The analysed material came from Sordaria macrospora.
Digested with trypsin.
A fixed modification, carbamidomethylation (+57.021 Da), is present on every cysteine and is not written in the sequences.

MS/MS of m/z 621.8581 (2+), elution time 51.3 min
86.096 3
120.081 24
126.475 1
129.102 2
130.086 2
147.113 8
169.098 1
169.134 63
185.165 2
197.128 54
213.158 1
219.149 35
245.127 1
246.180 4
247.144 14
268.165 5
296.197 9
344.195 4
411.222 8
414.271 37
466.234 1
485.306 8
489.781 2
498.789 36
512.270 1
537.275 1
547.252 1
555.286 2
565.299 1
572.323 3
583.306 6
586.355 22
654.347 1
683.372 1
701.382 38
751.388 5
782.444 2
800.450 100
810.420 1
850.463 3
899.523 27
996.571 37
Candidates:
1. VFPVVDTAPAVK (99%)
Modifications: none; Theoretical neutral mass: 1241.7020 Da; Cleavages seen: 10 of 11; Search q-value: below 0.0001; Protein: Uncharacterized protein (SMACR_07125, A0A8S8ZVD2); Residues: 17-28; Organism: Sordaria macrospora; Observed mass: 1241.702 Da; Order not fixed by the main ion series: P9-A10
Ions assigned:
86.096 3 unknown
120.081 24 imm F
126.475 1 unknown
129.102 2 y1-H2O
130.086 2 y1-NH3
147.113 8 y1
169.098 1 internal AP
169.134 63 internal PV-CO
185.165 2 unknown
197.128 54 internal PV
213.158 1 unknown
219.149 35 a2
245.127 1 internal FP
246.180 4 y2
247.144 14 b2
268.165 5 internal PAV
296.197 9 internal PVV
344.195 4 b3
411.222 8 internal PVVD
414.271 37 y4
466.234 1 unknown
485.306 8 y5
489.781 2 y10-H2O 2+
498.789 36 y10 2+
512.270 1 internal PVVDT
537.275 1 unknown
547.252 1 unknown
555.286 2 unknown
565.299 1 unknown
572.323 3 y11 2+
583.306 6 internal PVVDTA
586.355 22 y6
654.347 1 unknown
683.372 1 y7-H2O
701.382 38 y7
751.388 5 unknown
782.444 2 y8-H2O
800.450 100 y8
810.420 1 unknown
850.463 3 unknown
899.523 27 y9
996.571 37 y10